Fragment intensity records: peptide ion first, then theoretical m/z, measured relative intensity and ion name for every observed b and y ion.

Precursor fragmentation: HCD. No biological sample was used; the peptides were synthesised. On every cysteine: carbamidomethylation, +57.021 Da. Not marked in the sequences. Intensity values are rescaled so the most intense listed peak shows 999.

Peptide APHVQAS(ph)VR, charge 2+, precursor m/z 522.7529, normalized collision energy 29
169.097 : 160 (b2)
175.119 : 200 (y1)
274.187 : 539 (y2)
306.156 : 480 (b3)
405.224 : 310 (b4)
438.708 : 999 (y7++)
441.186 : 40 (y3)
487.234 : 320 (y8++)
512.223 : 40 (y4)
533.283 : 130 (b5)
604.320 : 100 (b6)
640.281 : 80 (y5)
739.350 : 260 (y6)
876.409 : 220 (y7)

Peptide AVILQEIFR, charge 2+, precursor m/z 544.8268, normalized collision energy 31
171.113 : 460 (b2)
175.119 : 120 (y1)
284.197 : 410 (b3)
322.187 : 120 (y2)
346.690 : 50 (y5++)
397.281 : 50 (b4)
403.232 : 80 (y6++)
435.271 : 130 (y3)
459.774 : 50 (y7++)
564.314 : 330 (y4)
654.382 : 20 (b6)
692.373 : 959 (y5)
805.457 : 999 (y6)
918.541 : 729 (y7)

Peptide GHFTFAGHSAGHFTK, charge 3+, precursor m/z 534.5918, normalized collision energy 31
147.113 : 130 (y1)
195.088 : 999 (b2)
248.160 : 200 (y2)
342.156 : 230 (b3)
374.193 : 10 (y7++)
395.229 : 120 (y3)
428.198 : 80 (b8++)
442.722 : 90 (y8++)
443.204 : 80 (b4)
471.233 : 50 (y9++)
471.714 : 50 (b9++)
506.752 : 100 (y10++)
507.233 : 80 (b10++)
532.288 : 40 (y4)
535.744 : 40 (b11++)
580.286 : 150 (y11++)
589.309 : 90 (y5)
590.272 : 170 (b5)
604.273 : 130 (b12++)
630.810 : 200 (y12++)
660.346 : 150 (y6)
661.309 : 90 (b6)
677.807 : 30 (b13++)
704.344 : 360 (y13++)
718.331 : 130 (b7)
728.331 : 10 (b14++)
747.378 : 380 (y7)
855.390 : 10 (b8)
884.437 : 60 (y8)
941.459 : 110 (y9)
1012.496 : 70 (y10)
1013.459 : 100 (b10)
1070.480 : 30 (b11)
1159.564 : 40 (y11)

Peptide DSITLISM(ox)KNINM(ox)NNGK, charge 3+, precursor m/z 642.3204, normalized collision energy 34
147.113 : 999 (y1)
203.066 : 565 (b2)
204.134 : 521 (y2)
316.150 : 261 (b3)
318.177 : 282 (y3)
417.198 : 586 (b4)
432.220 : 304 (y4)
530.282 : 347 (b5)
579.255 : 304 (y5)
641.798 : 543 (y11++)
693.298 : 630 (y6)
698.340 : 434 (y12++)
754.882 : 391 (y13++)
805.405 : 239 (y14++)
920.425 : 608 (y8)
1282.588 : 217 (y11)

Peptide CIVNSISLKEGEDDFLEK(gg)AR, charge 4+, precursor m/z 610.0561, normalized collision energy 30
175.119 : 70 (y1)
244.651 : 20 (y3++)
246.156 : 120 (y2)
274.122 : 280 (b2)
309.172 : 30 (y4++)
365.714 : 120 (y5++)
373.190 : 120 (b3)
439.248 : 60 (y6++)
487.233 : 40 (b4)
488.294 : 340 (y3)
574.265 : 90 (b5)
601.316 : 20 (b11++)
617.337 : 999 (y4)
650.997 : 10 (y16+++)
665.837 : 20 (b12++)
687.349 : 40 (b6)
689.011 : 10 (y17+++)
723.351 : 30 (b13++)
730.421 : 350 (y5)
774.381 : 20 (b7)
775.876 : 50 (y12++)
780.864 : 210 (b14++)
832.418 : 50 (y13++)
854.398 : 10 (b15++)
875.934 : 160 (y14++)
877.489 : 60 (y6)
932.476 : 50 (y15++)
975.992 : 100 (y16++)
992.516 : 20 (y7)
1033.013 : 60 (y17++)
1107.543 : 20 (y8)
1422.650 : 20 (y11)

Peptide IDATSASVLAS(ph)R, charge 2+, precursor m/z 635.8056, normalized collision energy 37
175.119 : 420 (y1)
229.118 : 999 (b2)
300.155 : 220 (b3)
712.339 : 60 (y6)
870.408 : 110 (y8)
1042.493 : 90 (y10)

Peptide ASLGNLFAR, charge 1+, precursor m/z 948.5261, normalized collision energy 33
175.119 : 999 (y1)
246.156 : 130 (y2)
329.182 : 90 (b4)
393.224 : 170 (y3)
443.225 : 310 (b5)
506.309 : 170 (y4)
556.309 : 350 (b6)
620.352 : 90 (y5)
677.373 : 90 (y6)
703.377 : 140 (b7)
790.457 : 90 (y7)

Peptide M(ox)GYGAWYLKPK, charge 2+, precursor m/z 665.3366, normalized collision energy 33
147.113 : 310 (y1)
205.064 : 270 (b2)
244.166 : 999 (y2)
368.127 : 280 (b3)
372.261 : 350 (y3)
417.747 : 30 (y6++)
425.149 : 40 (b4)
485.345 : 130 (y4)
496.186 : 70 (b5)
563.308 : 120 (y9++)
648.408 : 220 (y5)
682.265 : 20 (b6)
834.487 : 190 (y6)
845.329 : 50 (b7)
905.524 : 70 (y7)
958.413 : 50 (b8)
962.546 : 300 (y8)
1125.609 : 80 (y9)
1182.631 : 80 (y10)

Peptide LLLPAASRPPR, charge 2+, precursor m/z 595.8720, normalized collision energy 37
175.119 : 669 (y1)
227.175 : 769 (b2)
272.172 : 30 (y2)
340.259 : 30 (b3)
342.201 : 40 (y6++)
369.224 : 250 (y3)
426.246 : 999 (y8++)
482.788 : 480 (y9++)
539.330 : 120 (y10++)
683.395 : 50 (y6)
754.432 : 80 (y7)
822.520 : 40 (b8)
851.485 : 789 (y8)
964.569 : 90 (y9)

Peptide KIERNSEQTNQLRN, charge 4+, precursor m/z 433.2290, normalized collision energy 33
133.061 : 140 (y1)
201.627 : 30 (y3++)
242.186 : 30 (b2)
264.169 : 10 (b4++)
265.656 : 30 (y4++)
289.162 : 999 (y2)
321.190 : 50 (b5++)
364.706 : 140 (b6++)
371.229 : 10 (b3)
400.870 : 10 (b10+++)
402.246 : 739 (y3)
429.227 : 739 (b7++)
443.557 : 40 (b11+++)
493.257 : 490 (b8++)
527.330 : 10 (b4)
530.305 : 629 (y4)
543.781 : 190 (b9++)
600.802 : 140 (b10++)
641.373 : 20 (b5)
644.347 : 140 (y5)
664.831 : 20 (b11++)
857.448 : 120 (b7)
985.506 : 30 (b8)